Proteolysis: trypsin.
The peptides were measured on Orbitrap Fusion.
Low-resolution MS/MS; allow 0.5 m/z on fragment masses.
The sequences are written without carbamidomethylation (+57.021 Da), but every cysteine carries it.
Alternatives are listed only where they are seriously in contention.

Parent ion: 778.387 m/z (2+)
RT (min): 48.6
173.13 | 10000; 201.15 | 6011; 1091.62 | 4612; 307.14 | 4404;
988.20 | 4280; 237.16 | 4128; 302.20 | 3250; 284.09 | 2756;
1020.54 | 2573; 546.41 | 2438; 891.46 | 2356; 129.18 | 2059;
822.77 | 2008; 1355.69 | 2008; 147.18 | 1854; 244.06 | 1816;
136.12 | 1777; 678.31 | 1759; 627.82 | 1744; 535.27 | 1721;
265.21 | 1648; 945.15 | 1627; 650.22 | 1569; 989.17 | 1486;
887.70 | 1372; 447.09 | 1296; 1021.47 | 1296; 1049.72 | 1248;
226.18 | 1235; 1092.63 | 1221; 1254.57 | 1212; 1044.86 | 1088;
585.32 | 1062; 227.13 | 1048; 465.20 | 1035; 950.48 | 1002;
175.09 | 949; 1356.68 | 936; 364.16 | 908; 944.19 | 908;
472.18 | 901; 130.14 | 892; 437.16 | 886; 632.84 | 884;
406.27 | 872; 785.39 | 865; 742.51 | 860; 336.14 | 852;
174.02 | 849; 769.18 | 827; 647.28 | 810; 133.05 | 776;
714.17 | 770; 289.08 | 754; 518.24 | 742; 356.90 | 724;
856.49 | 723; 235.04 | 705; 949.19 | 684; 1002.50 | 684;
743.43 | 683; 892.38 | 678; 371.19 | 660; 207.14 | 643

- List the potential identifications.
  SITYAELKDEVCK
Confidence: 99%

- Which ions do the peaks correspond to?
  173.13: a2
201.15: b2
1091.62: y9
307.14: y2
302.20: b3
284.09: b3-H2O
1020.54: y8
546.41: y9^2+
891.46: y7
129.18: y1-H2O
1355.69: y11
147.18: y1
136.12: Imm-Y
678.31: y11^2+
627.82: y10^2+
535.27: y4
650.22: y5
1092.63: y9 iso1
1254.57: y10
465.20: b4
1356.68: y11 iso1
437.16: a4 or y7-H2O^2+
406.27: y3
647.28: b6-H2O
289.08: y2-H2O
1002.50: y8-H2O
892.38: y7 iso1

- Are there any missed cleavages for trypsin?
  1, after K8.

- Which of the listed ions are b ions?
  b2, b3 and b4.

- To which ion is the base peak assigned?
  m/z 173.13 is due to a2, that is, the first 2 residues (SI), charge 1+, minus CO.